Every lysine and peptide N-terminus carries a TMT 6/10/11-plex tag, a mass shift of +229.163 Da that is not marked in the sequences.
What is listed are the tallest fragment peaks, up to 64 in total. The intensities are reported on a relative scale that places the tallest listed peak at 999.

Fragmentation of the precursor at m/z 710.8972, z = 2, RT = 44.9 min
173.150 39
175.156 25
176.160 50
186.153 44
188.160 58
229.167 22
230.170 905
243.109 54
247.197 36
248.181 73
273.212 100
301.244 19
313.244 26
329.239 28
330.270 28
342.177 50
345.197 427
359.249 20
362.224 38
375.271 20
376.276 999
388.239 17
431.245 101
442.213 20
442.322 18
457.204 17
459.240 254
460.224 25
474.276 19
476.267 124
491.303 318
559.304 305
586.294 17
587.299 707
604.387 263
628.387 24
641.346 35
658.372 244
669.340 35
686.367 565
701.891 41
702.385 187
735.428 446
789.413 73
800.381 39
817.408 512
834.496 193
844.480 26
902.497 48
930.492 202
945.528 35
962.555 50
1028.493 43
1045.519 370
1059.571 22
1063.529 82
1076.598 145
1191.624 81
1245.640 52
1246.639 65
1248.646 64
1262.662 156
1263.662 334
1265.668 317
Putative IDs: {"DNQVMIDK": 0.99}
Molecular formula: C55[13C]8H107N13[15N]2O19S
Error: +0.1 ppm
Matched intensity: 79%
Measured neutral mass: 1419.780 Da
Residues whose order the peaks leave open: none
Peak assignments:
173.150 39 ?
175.156 25 ?
176.160 50 ?
186.153 44 ?
188.160 58 ?
229.167 22 ?
230.170 905 intact tag
243.109 54 internal NQ
247.197 36 ?
248.181 73 ?
273.212 100 ?
301.244 19 ?
313.244 26 ?
329.239 28 ?
330.270 28 ?
342.177 50 internal NQV
345.197 427 b(1)
359.249 20 y(1)-NH3
362.224 38 ?
375.271 20 ?
376.276 999 y(1)
388.239 17 ?
431.245 101 a(2)
442.213 20 b(2)-NH3
442.322 18 ?
457.204 17 ?
459.240 254 b(2)
460.224 25 ?
474.276 19 y(2)-NH3
476.267 124 ?
491.303 318 y(2)
559.304 305 a(3)
586.294 17 ?
587.299 707 b(3)
604.387 263 y(3)
628.387 24 ?
641.346 35 ?
658.372 244 a(4)
669.340 35 b(4)-NH3
686.367 565 b(4)
701.891 41 parent-H2O++
702.385 187 parent-NH3++
735.428 446 y(4)
789.413 73 a(5)
800.381 39 b(5)-NH3
817.408 512 b(5)
834.496 193 y(5)
844.480 26 ?
902.497 48 a(6)
930.492 202 b(6)
945.528 35 y(6)-NH3
962.555 50 y(6)
1028.493 43 b(7)-NH3
1045.519 370 b(7)
1059.571 22 y(7)-NH3
1063.529 82 ?
1076.598 145 y(7)
1191.624 81 ?
1245.640 52 ?
1246.639 65 ?
1248.646 64 ?
1262.662 156 ?
1263.662 334 ?
1265.668 317 ?

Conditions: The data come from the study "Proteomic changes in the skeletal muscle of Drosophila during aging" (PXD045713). The sample under study is from Drosophila melanogaster. Sample details: run type: fraction series; strain: w1118; material: thorax (skeletal muscle), male; mixed conditions: age 1 week and 8 weeks; fraction: 8. The sample was digested using trypsin. Precursors were fragmented using HCD; instrument: Orbitrap Fusion.